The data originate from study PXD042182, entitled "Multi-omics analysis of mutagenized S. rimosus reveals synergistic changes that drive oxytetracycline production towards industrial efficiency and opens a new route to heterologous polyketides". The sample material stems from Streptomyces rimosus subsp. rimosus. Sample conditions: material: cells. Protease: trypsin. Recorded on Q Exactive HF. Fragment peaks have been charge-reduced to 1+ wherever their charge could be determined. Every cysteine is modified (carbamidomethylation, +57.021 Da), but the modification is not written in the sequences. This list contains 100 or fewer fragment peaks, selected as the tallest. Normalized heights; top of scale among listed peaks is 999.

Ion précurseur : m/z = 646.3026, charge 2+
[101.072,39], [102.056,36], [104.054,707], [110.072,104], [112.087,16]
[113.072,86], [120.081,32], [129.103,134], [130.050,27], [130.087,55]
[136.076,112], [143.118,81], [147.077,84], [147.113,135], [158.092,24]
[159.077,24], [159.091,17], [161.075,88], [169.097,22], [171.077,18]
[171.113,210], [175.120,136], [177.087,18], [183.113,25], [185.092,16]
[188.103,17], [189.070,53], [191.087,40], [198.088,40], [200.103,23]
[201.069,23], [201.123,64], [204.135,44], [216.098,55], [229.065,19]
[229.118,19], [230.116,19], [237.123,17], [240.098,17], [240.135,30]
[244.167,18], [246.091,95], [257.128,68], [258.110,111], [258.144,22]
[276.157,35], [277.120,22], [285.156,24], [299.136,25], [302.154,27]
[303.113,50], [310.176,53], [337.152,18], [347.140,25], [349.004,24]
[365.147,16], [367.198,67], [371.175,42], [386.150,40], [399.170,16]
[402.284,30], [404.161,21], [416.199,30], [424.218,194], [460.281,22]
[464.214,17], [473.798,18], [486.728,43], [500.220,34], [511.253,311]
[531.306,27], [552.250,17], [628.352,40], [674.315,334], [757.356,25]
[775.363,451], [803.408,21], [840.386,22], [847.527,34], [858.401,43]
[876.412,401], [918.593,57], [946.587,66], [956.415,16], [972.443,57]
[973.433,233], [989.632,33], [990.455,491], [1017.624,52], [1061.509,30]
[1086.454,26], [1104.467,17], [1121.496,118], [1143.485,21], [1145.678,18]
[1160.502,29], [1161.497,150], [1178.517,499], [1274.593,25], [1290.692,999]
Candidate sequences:
1. IGMNTTYSGGYK [0.99]
Modified residues: none
Formula: C56H86N14O19S
Calculated mass: 1290.5914 Da
Explained intensity: 64%
Backbone bonds with an ion: 11 of 11
Species: Streptomyces rimosus
Stretches of unproven order: none
Annotation:
| m/z | ion |
|---|---|
| 104.054 | imm. M |
| 129.103 | y_1-H2O |
| 130.087 | y_1-NH3 |
| 136.076 | imm. Y |
| 143.118 | a_2 |
| 147.113 | y_1 |
| 161.075 | int GM-CO |
| 171.113 | b_2 |
| 188.103 | int NT-CO |
| 189.070 | int GM |
| 198.088 | int NT-H2O |
| 216.098 | int NT |
| 246.091 | int MN |
| 302.154 | b_3 |
| 303.113 | int GMN |
| 310.176 | y_2 |
| 347.140 | int MNT |
| 365.147 | int YSGG |
| 367.198 | y_3 |
| 399.170 | b_4-NH3 |
| 404.161 | int GMNT |
| 416.199 | b_4 |
| 424.218 | y_4 |
| 486.728 | y_9-H2O++ |
| 500.220 | b_5-NH3 |
| 511.253 | y_5 |
| 552.250 | y_10-H2O++ |
| 674.315 | y_6 |
| 757.356 | y_7-H2O |
| 775.363 | y_7 |
| 858.401 | y_8-H2O |
| 876.412 | y_8 |
| 972.443 | y_9-H2O |
| 973.433 | y_9-NH3 |
| 990.455 | y_9 |
| 1104.467 | y_10-NH3 |
| 1121.496 | y_10 |
| 1160.502 | y_11-H2O |
| 1161.497 | y_11-NH3 |
| 1178.517 | y_11 |